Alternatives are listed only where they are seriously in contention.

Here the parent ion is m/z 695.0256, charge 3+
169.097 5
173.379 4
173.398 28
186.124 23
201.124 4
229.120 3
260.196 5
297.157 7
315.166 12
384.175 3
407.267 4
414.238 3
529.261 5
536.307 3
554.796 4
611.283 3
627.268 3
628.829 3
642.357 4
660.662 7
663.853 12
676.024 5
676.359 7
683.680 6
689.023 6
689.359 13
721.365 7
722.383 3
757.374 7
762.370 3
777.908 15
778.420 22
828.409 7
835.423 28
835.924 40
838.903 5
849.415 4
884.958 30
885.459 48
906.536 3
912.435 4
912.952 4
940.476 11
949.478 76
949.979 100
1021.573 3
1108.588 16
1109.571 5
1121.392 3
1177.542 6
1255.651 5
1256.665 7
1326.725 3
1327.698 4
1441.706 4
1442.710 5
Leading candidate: GKQ[Deamidated]VDLDAFSN[Deamidated]KIEEFLK - 0.99
PTMs: deamidation on Q3 and deamidation on N11; Calculated monoisotopic mass: 2082.0521 Da; Backbone bonds with an ion: 14 of 17; Protein match: Uncharacterized protein (FEAC_18280, A0A0D8FTL5); Measured neutral mass: 2082.055 Da; Order taken from the database: G1-K2, I13-E14, L17-K18
Peak annotations:
b2-17	169.097
b2	186.124
Q[Deamidated]V-28 internal	201.124
Q[Deamidated]V internal	229.120
y2	260.196
b3-18	297.157
b3	315.166
y3	407.267
b4	414.238
b5	529.261
y4	536.307
y9^2	554.796
b6	642.357
y11^2	663.853
prec-18^3	689.023
prec-17^3	689.359
y12^2	721.365
b7	757.374
y13^2	777.908
y6	778.420
b8	828.409
y14^2	835.423
y14^2 13C	835.924
b15^2	838.903
y15^2	884.958
y15^2 13C	885.459
y7	906.536
b16^2	912.435
y16-18^2	940.476
y16^2	949.478
y16^2 13C	949.979
y8	1021.573
y9	1108.588
b11	1177.542
y10	1255.651
y10 13C	1256.665
y12	1441.706
y12 13C	1442.710

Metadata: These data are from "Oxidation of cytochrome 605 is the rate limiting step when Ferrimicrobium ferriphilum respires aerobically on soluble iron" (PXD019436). The biological source of the sample is Ferrimicrobium acidiphilum DSM 19497. Recorded for this sample: run type: fraction series; strain: DSM 19497; material: cells; fraction: basic reverse phase fraction 11. The protease used was trypsin. The peptide ions were fragmented by HCD; the mass spectrometer was Orbitrap Fusion.